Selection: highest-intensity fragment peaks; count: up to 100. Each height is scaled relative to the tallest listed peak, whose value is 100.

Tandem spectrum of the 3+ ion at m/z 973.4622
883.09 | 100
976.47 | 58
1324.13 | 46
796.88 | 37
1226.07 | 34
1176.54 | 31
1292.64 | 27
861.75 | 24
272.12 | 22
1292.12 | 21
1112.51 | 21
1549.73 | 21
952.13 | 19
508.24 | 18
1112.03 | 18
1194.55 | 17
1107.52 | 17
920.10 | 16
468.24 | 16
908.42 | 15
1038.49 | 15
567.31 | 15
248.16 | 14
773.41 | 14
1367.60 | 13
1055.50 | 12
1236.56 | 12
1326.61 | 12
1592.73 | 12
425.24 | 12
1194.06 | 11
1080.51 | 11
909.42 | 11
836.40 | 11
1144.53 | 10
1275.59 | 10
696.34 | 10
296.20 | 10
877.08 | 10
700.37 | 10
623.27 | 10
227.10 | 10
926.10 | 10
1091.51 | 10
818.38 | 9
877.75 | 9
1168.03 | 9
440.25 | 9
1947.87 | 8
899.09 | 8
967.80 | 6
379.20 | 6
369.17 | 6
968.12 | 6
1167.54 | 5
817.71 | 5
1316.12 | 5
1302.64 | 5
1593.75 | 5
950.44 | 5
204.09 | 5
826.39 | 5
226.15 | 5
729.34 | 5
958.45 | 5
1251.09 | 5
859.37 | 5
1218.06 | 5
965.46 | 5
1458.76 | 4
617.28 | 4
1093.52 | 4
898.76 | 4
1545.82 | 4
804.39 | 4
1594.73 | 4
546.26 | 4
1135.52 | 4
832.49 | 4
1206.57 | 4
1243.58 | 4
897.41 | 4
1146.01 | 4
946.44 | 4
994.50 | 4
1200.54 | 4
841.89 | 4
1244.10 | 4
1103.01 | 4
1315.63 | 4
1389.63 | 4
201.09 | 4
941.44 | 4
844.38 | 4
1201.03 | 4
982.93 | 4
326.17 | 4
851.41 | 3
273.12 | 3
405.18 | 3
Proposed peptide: AAEPVVEM(ox)KPEEPKMEMPQKDEMTK
Chance of being right: 0.99
Calculated mass: 2917.3581 Da
Matched intensity: 56%
Cleavages seen: 17 of 24
Order not shown by the fragments: P10-E12, P13-K14, P18-K20, T24-K25
Peak labels: 248.16: y2+, 379.20: y3+, 508.24: y4+, 623.27: y5+, 976.47: y8+, 1107.52: y9+, 1236.56: y10+, 1367.60: y11+, 1592.73: y13+, 796.88: y13++, 1947.87: y16+, 1038.49: y17++, 1112.03: y18++, 1176.54: y19++, 1226.07: y20++, 1275.59: y21++, 1324.13: y22++, 926.10: y23+++, 272.12: b3+, 369.17: b4+, 468.24: b5+, 567.31: b6+, 696.34: b7+, 1326.61: b12+, 841.89: b15++, 958.45: y8-H2O+, 965.46: y16-H2O++, 1103.01: y18-H2O++, 1144.53: y19-CH4SO++, 1167.54: y19-H2O++, 1168.03: y19-NH3++, 1194.06: y20-CH4SO++, 1292.12: y22-CH4SO++, 1315.63: y22-NH3++, 897.41: b16-H2O++, 440.25: a5+, 952.13: prec-CH4SO+++, 967.80: prec-NH3+++, 201.09: int. AE, 226.15: int. KP, 227.10: int. EP, 296.20: int. PVV, 326.17: int. EPV, 405.18: int. EM(ox)K, 425.24: int. EPVV, 617.28: int. PKMEM, 700.37: int. PVVEM(ox)K

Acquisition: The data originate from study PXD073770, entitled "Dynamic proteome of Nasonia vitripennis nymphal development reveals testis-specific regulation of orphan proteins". Species of origin: Nasonia vitripennis. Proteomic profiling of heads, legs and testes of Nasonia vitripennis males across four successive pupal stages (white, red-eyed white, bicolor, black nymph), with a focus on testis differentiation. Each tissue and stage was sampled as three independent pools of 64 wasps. Digestion enzyme: trypsin. Acquisition was done on Q Exactive HF.